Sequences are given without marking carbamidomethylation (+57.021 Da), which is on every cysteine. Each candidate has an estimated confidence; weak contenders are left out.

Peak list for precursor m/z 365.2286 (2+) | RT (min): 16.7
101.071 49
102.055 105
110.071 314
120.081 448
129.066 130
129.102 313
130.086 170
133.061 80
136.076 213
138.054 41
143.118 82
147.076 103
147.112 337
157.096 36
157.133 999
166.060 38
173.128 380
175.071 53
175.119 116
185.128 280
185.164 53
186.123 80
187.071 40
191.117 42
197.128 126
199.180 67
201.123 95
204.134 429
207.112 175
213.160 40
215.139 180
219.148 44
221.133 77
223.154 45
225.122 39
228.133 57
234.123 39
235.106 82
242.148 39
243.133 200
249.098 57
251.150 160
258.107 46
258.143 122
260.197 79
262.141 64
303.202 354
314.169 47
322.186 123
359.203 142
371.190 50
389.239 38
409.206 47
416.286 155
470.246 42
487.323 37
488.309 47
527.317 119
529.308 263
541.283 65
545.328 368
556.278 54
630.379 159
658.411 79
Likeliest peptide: ALEIVGK
Reliability: 98%
Mods: none
Chemical formula: C33H60N8O10
Theoretical neutral mass: 728.4432 Da
Precursor mass error: -0.8 ppm
Matched intensity: 43%
Backbone bonds with an ion: 6 of 6
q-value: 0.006
Order taken from the database: none
Matched peaks:
- y1 +K, 147.112
- y2 +G, 204.134
- y3 +V, 303.202
- y4 +I, 416.286
- y5 +E, 545.328
- y6 +L, 658.411
- b2 +AL, 185.128
- b3 +E, 314.169
- y1-H2O, 129.102
- y1-NH3, 130.086
- y2-H2O, 186.123
- y5-H2O, 527.317
- a2, 157.133
- imm. E, 102.055

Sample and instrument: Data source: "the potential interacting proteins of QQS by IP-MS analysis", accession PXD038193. Organism(s): Arabidopsis thaliana. Sample conditions: material: anthers; time: flower stage 12-15; genotype: wild type; extract: anti-FLAG immunoprecipitation. The protease used was trypsin. MS instrument: LTQ | fragmentation: HCD.